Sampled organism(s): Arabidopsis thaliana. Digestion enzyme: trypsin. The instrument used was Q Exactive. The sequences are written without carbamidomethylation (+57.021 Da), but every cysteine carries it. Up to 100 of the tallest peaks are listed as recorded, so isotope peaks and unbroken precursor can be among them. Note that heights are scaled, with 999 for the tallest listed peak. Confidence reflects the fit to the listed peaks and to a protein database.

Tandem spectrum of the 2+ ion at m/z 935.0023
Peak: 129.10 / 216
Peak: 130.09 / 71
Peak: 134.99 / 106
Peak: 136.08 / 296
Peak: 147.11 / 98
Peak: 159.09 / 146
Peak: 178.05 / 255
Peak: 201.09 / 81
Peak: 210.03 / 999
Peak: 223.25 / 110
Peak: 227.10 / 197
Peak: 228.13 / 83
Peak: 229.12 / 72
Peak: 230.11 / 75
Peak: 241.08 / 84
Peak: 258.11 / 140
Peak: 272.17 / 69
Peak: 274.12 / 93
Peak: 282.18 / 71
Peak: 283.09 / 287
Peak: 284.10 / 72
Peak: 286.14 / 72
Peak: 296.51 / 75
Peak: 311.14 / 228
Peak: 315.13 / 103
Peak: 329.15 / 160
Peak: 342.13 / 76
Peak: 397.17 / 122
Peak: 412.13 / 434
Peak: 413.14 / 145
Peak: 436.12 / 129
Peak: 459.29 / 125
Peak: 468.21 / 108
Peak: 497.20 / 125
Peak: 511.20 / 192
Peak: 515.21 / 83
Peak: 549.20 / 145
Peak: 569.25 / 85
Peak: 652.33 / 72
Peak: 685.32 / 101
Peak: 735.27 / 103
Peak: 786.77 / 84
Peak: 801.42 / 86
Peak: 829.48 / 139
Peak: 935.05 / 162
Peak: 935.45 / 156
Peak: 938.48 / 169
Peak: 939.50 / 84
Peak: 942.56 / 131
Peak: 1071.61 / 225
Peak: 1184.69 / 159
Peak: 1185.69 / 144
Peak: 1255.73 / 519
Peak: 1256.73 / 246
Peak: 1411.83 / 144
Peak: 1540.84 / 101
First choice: EAQEGVAIEIAEAVAGALK
Probability: 99%
Modifications: none
Molecular formula: C81H137N21O29
Theoretical neutral mass: 1867.9891 Da
Mass error: +0.5 ppm
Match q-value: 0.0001
Precursor neutral mass: 1867.990 Da
Order not shown by the fragments: E1-A2, A11-V14, A15-L18
Fragment assignments: [(147.11, "y1"), (459.29, "y5"), (829.48, "y9"), (942.56, "y10"), (1071.61, "y11"), (1184.69, "y12"), (1255.73, "y13"), (1411.83, "y15"), (201.09, "b2"), (329.15, "b3"), (515.21, "b5"), (685.32, "b7"), (129.10, "y1-H2O"), (130.09, "y1-NH3"), (311.14, "b3-H2O"), (497.20, "b5-H2O"), (228.13, "int. GVA"), (286.14, "int. EGV"), (315.13, "int. QEG"), (1185.69, "y12+i"), (1256.73, "y13+i")]